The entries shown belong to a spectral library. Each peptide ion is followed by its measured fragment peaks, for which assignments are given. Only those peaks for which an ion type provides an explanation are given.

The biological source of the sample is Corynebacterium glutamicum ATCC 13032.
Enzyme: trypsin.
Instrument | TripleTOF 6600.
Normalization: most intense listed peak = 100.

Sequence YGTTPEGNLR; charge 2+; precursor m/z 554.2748
[136.075, 93] (immonium Y)
[172.073, 7] (internal GN)
[175.122, 19] (y1)
[199.106, 9] (internal TP)
[221.094, 24] (b2)
[304.126, 9] (b3-H2O)
[398.166, 11] (internal PEGN)
[405.177, 7] (b4-H2O)
[459.267, 48] (y4)
[570.296, 18] (y5-H2O)
[588.305, 24] (y5)
[667.353, 24] (y6-H2O)
[668.334, 8] (y6-NH3)
[685.362, 100] (y6)
[768.389, 7] (y7-H2O)
[786.416, 8] (y7)
[887.453, 8] (y8)
Assignment confidence: 99%

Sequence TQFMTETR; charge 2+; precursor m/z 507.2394
[120.081, 33] (immonium F)
[158.093, 33] (y1-NH3)
[175.120, 100] (y1)
[230.113, 63] (b2)
[259.140, 21] (y2-NH3)
[276.166, 41] (y2)
[388.186, 17] (y3-NH3)
[619.286, 25] (y5-H2O)
[637.296, 45] (y5)
[784.363, 91] (y6)
[895.399, 17] (y7-NH3)
Assignment confidence: 95%

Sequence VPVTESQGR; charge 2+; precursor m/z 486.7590
[102.055, 7] (immonium E)
[158.096, 11] (y1-NH3)
[169.135, 47] (a2)
[175.120, 17] (y1)
[197.129, 29] (b2)
[231.099, 10] (internal TE)
[430.213, 5] (y4-NH3)
[447.232, 30] (y4)
[558.276, 5] (y5-H2O)
[576.277, 25] (y5)
[677.325, 100] (y6)
[758.381, 14] (y7-H2O)
[776.390, 58] (y7)
[873.450, 18] (y8)
Assignment confidence: 99%